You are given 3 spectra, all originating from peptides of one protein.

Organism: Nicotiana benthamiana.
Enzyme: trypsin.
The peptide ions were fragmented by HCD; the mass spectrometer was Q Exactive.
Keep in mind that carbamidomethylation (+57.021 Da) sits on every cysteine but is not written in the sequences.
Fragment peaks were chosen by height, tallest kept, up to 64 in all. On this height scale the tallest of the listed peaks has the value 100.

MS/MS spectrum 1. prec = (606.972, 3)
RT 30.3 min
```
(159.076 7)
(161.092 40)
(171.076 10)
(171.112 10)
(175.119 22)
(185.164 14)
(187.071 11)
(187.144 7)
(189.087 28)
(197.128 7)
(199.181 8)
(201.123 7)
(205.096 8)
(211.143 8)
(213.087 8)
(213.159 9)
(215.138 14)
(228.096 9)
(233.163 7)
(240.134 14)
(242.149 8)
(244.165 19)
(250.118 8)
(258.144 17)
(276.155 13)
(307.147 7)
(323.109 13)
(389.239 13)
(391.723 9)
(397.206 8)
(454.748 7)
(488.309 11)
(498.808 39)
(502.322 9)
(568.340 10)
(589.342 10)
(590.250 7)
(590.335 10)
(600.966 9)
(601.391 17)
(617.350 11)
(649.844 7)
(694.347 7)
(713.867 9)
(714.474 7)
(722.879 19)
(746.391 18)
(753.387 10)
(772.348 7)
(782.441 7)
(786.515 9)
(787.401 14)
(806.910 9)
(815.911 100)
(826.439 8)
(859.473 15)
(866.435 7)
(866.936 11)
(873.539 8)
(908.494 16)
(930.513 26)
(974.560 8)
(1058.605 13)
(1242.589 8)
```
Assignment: STGEEQEKALEEVLEK
Assignment confidence: high
What each peak is: 276.155 -> y2+ | 389.239 -> y3+ | 488.309 -> y4+ | 617.350 -> y5+ | 746.391 -> y6+ | 859.473 -> y7+ | 930.513 -> y8+ | 1058.605 -> y9+ | 722.879 -> y12++ | 787.401 -> y13++ | 815.911 -> y14++ | 866.435 -> y15++ | 189.087 -> b2+ | 258.144 -> y2-H2O+ | 649.844 -> y11-NH3++ | 713.867 -> y12-H2O++ | 806.910 -> y14-H2O++ | 171.076 -> b2-H2O+ | 228.096 -> b3-H2O+ | 161.092 -> a2+ | 600.966 -> p-H2O+++ | 159.076 -> TG internal | 185.164 -> VL-CO internal | 187.071 -> GE internal | 213.159 -> VL internal | 866.936 -> y15++ isotope

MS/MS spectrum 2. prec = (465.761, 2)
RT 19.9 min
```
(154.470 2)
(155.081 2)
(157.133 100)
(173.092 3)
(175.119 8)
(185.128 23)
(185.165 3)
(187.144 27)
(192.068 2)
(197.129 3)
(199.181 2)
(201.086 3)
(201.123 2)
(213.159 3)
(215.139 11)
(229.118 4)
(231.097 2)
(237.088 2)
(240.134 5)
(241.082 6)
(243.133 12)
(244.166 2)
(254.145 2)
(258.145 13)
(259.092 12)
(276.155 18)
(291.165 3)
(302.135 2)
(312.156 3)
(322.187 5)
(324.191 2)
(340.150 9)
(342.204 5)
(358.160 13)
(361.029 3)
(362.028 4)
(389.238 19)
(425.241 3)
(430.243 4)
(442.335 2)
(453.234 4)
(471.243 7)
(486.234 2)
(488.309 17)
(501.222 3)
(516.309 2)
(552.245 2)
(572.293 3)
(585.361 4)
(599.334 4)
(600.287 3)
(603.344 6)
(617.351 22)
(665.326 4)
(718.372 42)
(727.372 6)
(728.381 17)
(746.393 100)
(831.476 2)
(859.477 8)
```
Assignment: ALEEVLEK
Assignment confidence: high
What each peak is: 276.155 -> y2+ | 389.238 -> y3+ | 488.309 -> y4+ | 617.351 -> y5+ | 746.393 -> y6+ | 859.477 -> y7+ | 430.243 -> y7++ | 185.128 -> b2+ | 258.145 -> y2-H2O+ | 599.334 -> y5-H2O+ | 728.381 -> y6-H2O+ | 157.133 -> a2+ | 185.165 -> VL-CO internal | 201.123 -> EV-CO internal | 213.159 -> VL internal | 215.139 -> LE-CO internal | 229.118 -> EV internal | 231.097 -> EE-CO internal | 241.082 -> EE-H2O internal | 243.133 -> LE internal | 259.092 -> EE internal | 324.191 -> EVL-H2O internal | 340.150 -> EEV-H2O internal | 342.204 -> EVL internal | 358.160 -> EEV internal | 471.243 -> LEEV internal

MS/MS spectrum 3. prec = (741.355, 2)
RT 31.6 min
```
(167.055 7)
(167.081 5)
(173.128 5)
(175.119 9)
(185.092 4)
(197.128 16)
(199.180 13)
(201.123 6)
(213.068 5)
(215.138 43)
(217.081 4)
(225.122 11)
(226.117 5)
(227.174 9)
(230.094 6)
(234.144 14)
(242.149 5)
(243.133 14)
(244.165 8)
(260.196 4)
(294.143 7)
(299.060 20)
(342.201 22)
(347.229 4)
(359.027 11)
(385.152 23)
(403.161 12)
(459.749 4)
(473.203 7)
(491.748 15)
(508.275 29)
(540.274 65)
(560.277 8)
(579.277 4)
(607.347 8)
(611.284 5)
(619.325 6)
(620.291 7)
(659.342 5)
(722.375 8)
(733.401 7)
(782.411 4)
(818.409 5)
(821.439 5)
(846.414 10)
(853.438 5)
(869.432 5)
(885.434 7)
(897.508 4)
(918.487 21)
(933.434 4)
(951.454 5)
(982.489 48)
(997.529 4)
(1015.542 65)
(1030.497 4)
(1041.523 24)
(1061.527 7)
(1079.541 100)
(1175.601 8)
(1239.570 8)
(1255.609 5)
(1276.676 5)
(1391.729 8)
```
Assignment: EICPPYDM(+15.99)LLSK
Assignment confidence: high
What each peak is: 234.144 -> y2+ | 347.229 -> y3+ | 607.347 -> y5+ | 722.375 -> y6+ | 885.434 -> y7+ | 982.489 -> y8+ | 491.748 -> y8++ | 1079.541 -> y9+ | 540.274 -> y9++ | 1239.570 -> y10+ | 620.291 -> y10++ | 243.133 -> b2+ | 403.161 -> b3+ | 821.439 -> y7-CH4SO+ | 918.487 -> y8-CH4SO+ | 459.749 -> y8-CH4SO++ | 1015.542 -> y9-CH4SO+ | 1061.527 -> y9-H2O+ | 508.275 -> y9-CH4SO++ | 611.284 -> y10-H2O++ | 225.122 -> b2-H2O+ | 385.152 -> b3-H2O+ | 215.138 -> a2+ | 173.128 -> LS-CO internal | 199.180 -> LL-CO internal | 201.123 -> LS internal | 227.174 -> LL internal | 473.203 -> PPYD internal

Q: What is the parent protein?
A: Glutathione S-transferase (LOC104210130, A0A1U7USP9, Nicotiana sylvestris).

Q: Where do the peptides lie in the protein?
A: STGEEQEKALEEVLEK (118-133), ALEEVLEK (126-133), EICPPYDMLLSK (198-209).

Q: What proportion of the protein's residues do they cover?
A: Out of 223 residues, 28; that is 13%.